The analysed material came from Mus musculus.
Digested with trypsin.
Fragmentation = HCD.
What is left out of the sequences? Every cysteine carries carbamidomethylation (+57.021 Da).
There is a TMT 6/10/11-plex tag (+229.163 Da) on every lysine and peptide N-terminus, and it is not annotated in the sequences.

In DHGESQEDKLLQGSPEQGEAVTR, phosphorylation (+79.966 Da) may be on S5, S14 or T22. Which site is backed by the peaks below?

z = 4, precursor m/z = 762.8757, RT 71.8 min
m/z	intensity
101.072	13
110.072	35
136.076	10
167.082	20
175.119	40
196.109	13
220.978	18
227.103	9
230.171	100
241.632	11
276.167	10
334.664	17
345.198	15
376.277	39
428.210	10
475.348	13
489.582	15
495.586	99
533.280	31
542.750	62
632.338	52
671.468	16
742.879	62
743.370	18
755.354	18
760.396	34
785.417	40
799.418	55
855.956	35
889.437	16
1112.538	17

The peptide is DHGESQEDKLLQGS(ph)PEQGEAVTR, with the modification on S14. When tested against y6 at 632.338, y7 at 760.396 and y8 at 889.437, the placement at S14 holds and the placement at T22 does not. b9^3 at 495.586, b10^2 at 799.418 and b11^2 at 855.956: consistent with S14, not with S5.

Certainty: 0.99
Peak assignments: y1 = 175.119 | y2 = 276.167 | y6 = 632.338 | y7 = 760.396 | y8 = 889.437 | b1 = 345.198 | b2^2 = 241.632 | b4^2 = 334.664 | b5 = 755.354 | b9^2 = 742.879 | b9^3 = 495.586 | b10^2 = 799.418 | b10^3 = 533.280 | b11^2 = 855.956 | y7-NH3 = 743.370 | y11-H3PO4 = 1112.538 | int. PE = 227.103 | Q immonium = 101.072 | H immonium = 110.072 | intact tag = 230.171